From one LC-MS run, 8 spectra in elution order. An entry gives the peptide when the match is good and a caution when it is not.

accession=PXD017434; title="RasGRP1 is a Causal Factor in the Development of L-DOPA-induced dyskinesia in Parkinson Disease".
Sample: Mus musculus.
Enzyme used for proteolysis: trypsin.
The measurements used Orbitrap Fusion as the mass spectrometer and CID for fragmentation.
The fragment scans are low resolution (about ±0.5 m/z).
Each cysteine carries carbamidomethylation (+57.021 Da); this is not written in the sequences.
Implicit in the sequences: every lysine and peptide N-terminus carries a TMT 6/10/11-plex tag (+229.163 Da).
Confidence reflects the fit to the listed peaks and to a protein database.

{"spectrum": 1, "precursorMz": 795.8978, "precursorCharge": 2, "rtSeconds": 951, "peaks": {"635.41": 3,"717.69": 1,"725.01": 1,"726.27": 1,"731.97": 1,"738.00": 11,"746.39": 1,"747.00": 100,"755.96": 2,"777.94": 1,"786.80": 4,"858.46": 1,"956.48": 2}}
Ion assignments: y7 (635.41); b4-H3PO4 (858.46); prec-H3PO4²⁺ (747.00); prec-H2O²⁺ (786.80)
Peptide call: SS(+79.97)KDTSTGGGR, 0.30; S(+79.97)SKDTSTGGGR, 0.25; another sequence or form, 0.45
The fragments leave the site open.

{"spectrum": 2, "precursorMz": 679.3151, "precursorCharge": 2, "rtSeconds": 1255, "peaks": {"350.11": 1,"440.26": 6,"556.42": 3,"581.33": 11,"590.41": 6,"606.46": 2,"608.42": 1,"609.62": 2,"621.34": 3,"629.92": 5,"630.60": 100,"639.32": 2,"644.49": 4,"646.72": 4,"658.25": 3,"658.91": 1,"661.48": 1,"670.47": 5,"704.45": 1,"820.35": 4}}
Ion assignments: y4 (440.26); y6-H3PO4 (606.46); b3-H3PO4 (556.42); b5-H3PO4 (820.35); prec-H3PO4²⁺ (630.60); prec-H2O²⁺ (670.47)
Peptide call: RTS(+79.97)PS(+79.97)PPAR, 0.75; RT(+79.97)SPS(+79.97)PPAR, 0.15
The fragments leave the site open.
Protein match: Coiled-coil domain-containing protein 177 (Ccdc177, Q3UHB8) | Location: 207-215

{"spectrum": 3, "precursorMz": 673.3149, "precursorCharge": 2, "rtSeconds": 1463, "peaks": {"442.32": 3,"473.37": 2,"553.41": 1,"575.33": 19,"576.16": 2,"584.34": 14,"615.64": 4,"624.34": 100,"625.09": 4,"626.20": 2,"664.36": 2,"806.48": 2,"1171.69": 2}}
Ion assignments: y4 (442.32); b2 +SR (473.37); b8 (1171.69); b3-NH3 (553.41); b5-H3PO4 (806.48); prec-H3PO4²⁺ (624.34); prec-H2O²⁺ (664.36)
Peptide call: SRPS(+79.97)S(+79.97)PAVR, 0.70; S(+79.97)RPSS(+79.97)PAVR, 0.15; another sequence or form, 0.15
The fragments leave the site open.
Protein match: Zinc finger Ran-binding domain-containing protein 2 (Zranb2, Q9R020) | Location: 290-298

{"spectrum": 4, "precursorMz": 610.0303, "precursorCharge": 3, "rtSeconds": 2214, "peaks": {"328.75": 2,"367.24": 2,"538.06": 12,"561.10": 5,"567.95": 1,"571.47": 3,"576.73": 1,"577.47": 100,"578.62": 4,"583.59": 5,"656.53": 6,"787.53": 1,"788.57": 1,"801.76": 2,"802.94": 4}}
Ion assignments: y2²⁺ +KK (367.24); y5²⁺ +PED (538.06); b2-H3PO4 (656.53); prec-H3PO4³⁺ (577.47)
Peptide call: KS(+79.97)PEDKK, 0.90
Chemical formula: C67[13C]16H143N14[15N]4O24P | Protein match: SH3 and multiple ankyrin repeat domains protein 3 (Shank3, Q4ACU6) | Location: 1187-1193

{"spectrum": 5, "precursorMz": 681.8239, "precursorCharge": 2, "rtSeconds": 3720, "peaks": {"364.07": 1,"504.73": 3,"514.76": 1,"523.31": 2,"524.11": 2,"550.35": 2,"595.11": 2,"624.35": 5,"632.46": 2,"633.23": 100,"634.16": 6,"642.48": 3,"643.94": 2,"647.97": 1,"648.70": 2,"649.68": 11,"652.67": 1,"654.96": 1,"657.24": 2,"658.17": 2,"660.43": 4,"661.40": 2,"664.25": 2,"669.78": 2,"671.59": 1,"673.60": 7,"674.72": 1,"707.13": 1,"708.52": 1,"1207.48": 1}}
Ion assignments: b3-H3PO4 (523.31); prec-H3PO4²⁺ (633.23)
Peptide call: SHS(+79.97)FGYSIR, 0.30; S(+79.97)HSFGYSIR, 0.25; SHSFGY(+79.97)SIR, 0.20; SHSFGYS(+79.97)IR, 0.10
The fragments leave the site open.
Protein match: Tpd52l1 protein (Tpd52l1, B2RUC1) | Location: 130-138

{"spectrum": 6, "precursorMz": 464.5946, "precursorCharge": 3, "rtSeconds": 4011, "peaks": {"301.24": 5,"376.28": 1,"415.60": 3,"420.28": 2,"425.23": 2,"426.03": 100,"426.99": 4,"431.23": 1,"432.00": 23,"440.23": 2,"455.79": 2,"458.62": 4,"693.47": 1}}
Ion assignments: y3²⁺ +PQK (301.24); b5-H3PO4 (693.47); prec-H3PO4³⁺ (432.00); prec-H2O³⁺ (458.62)
Peptide call: LPPSS(+79.97)PQK, 0.70; LPPS(+79.97)SPQK, 0.20
The fragments leave the site open.
Protein match: SRC kinase signaling inhibitor 1 (Srcin1, Q9QWI6) | Location: 536-543

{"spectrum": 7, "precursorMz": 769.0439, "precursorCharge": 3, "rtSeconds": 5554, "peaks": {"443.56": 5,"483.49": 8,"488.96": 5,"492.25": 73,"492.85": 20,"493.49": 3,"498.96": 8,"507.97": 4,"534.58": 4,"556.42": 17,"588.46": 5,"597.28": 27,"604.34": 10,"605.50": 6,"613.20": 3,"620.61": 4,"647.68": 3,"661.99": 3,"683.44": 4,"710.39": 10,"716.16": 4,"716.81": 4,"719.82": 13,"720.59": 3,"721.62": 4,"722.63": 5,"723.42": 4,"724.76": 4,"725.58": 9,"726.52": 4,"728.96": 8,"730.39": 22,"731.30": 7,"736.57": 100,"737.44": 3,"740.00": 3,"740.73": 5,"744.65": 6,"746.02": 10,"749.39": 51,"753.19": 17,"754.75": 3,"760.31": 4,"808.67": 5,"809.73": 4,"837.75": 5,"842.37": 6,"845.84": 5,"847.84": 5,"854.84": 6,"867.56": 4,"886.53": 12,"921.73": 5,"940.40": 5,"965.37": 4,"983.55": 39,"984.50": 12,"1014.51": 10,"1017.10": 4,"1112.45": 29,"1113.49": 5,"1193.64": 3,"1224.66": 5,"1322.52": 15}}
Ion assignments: y8 (886.53); y9 +P (983.55); y9²⁺ (492.25); y11 +PL (1193.64); y13²⁺ +GD (683.44); b6 (940.40); b8 +GD (1112.45); b10 +PL (1322.52); b6-H3PO4 (842.37); b8-H3PO4 (1014.51); b9-H3PO4²⁺ (556.42); b10-H3PO4 (1224.66); b18-H3PO4²⁺ (1017.10); y11²⁺ or y16³⁺ (597.28); prec-H3PO4³⁺ (736.57); y9 isotope (984.50); b8 isotope (1113.49)
Peptide call: SLSQS(+79.97)QGDPLPPAHTGTFR, 0.55; SLS(+79.97)QSQGDPLPPAHTGTFR, 0.20; S(+79.97)LSQSQGDPLPPAHTGTFR, 0.15
The fragments leave the site open.
Protein match: Catenin delta-2 (Ctnnd2, O35927) | Location: 433-451

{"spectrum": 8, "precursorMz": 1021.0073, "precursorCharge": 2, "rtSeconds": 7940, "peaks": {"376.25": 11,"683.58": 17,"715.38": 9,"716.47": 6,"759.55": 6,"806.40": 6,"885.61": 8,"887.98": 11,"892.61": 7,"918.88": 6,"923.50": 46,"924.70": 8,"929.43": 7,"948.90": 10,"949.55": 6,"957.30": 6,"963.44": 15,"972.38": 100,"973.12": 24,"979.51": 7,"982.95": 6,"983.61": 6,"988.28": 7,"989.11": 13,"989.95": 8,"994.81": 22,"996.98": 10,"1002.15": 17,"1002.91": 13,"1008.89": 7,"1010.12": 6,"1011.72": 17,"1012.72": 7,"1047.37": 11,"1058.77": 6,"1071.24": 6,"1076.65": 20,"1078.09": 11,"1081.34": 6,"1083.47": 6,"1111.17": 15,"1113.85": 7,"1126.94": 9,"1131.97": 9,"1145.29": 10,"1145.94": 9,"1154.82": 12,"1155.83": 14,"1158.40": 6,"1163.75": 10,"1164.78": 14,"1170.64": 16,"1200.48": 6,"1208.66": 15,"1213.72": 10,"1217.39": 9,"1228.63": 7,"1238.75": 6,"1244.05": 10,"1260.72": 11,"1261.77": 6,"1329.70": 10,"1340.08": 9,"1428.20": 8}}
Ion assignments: y1 +K (376.25); y4 +PIE (715.38); y6 +PS(+79.97) (979.51); y7 +P (1076.65); y8 +S (1163.75); y9 +P (1260.72); y7-H2O (1058.77); y10-H3PO4 (1329.70); b5-H3PO4 (683.58); b10-H3PO4 (1228.63); prec-H3PO4²⁺ (972.38); y9 isotope (1261.77)
Peptide call: SPSLS(+79.97)PSPPS(+79.97)PIEK, 0.45; S(+79.97)PSLSPSPPS(+79.97)PIEK, 0.30; SPSLSPS(+79.97)PPS(+79.97)PIEK, 0.10
The fragments leave the site open.
Protein match: Microtubule-associated protein 1B (Map1b, P14873) | Location: 1251-1264